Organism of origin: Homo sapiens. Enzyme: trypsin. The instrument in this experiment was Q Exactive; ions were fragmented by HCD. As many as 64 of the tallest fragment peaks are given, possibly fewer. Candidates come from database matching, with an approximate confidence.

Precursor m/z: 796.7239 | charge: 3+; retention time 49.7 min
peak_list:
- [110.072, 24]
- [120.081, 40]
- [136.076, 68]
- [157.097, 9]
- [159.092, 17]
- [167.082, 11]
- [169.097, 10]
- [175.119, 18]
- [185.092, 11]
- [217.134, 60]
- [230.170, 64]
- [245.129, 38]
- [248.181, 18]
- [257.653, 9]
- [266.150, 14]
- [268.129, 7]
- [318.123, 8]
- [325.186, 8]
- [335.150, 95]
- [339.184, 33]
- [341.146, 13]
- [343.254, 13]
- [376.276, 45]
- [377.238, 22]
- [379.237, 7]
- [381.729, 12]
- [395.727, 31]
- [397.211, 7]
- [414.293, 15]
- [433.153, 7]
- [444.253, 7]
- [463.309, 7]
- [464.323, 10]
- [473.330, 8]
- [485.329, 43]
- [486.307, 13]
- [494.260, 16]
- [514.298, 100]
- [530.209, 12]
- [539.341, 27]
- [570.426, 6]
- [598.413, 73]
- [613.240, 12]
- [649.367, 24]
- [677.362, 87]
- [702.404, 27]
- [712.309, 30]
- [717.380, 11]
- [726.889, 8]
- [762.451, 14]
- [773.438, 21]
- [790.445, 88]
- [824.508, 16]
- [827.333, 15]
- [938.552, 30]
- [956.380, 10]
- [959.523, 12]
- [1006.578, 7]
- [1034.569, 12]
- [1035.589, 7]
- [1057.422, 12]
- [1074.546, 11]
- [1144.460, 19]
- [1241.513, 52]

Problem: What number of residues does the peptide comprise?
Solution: It contains 17 residues.

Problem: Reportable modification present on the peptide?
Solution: Yes. What should be reported: a TMT 6/10/11-plex tag on the N-terminus and carbamidomethylation on C16.

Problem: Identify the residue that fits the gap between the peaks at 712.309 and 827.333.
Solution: Delta = 115.024; match: aspartate (D) (residue mass 115.027).

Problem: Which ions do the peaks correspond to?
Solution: 175.119 (y1+), 335.150 (y2+), 613.240 (y4+), 712.309 (y5+), 827.333 (y6+), 956.380 (y7+), 1057.422 (y8+), 1144.460 (y9+), 1241.513 (y10+), 377.238 (b1+), 514.298 (b2+), 257.653 (b2++), 677.362 (b3+), 339.184 (b3++), 790.445 (b4+), 395.727 (b4++), 444.253 (b5++), 1034.569 (b6+), 318.123 (y2-NH3+), 433.153 (y3-NH3+), 486.307 (a2+), 649.367 (a3+), 762.451 (a4+), 1006.578 (a6+), 157.097 (internal-PS-CO), 167.082 (internal-PS-H2O), 185.092 (internal-PS), 217.134 (internal-PF-CO), 245.129 (internal-PF), 530.209 (internal-PSTED), 110.072 (imm H), 120.081 (imm F), 136.076 (imm Y), 230.170 (whole tag)

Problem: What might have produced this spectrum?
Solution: (tmt)-FHYLPFLPSTEDVYDC(cam)R
Probability correct: 0.99
Alternatives: -

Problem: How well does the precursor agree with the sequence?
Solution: The theoretical value, m/z 796.7226, yields a relative error of +1.7 ppm.

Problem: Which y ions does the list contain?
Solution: y1, y2, y4, y5, y6, y7, y8, y9 and y10.

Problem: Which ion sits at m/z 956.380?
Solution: m/z: 956.380 | Ion: y7+ | Description: the last 7 residues (EDVYDCR), charge 1+

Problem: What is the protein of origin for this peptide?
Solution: HLA class II histocompatibility antigen, DR alpha chain (HLA-DRA, P01903), residues 173 to 189.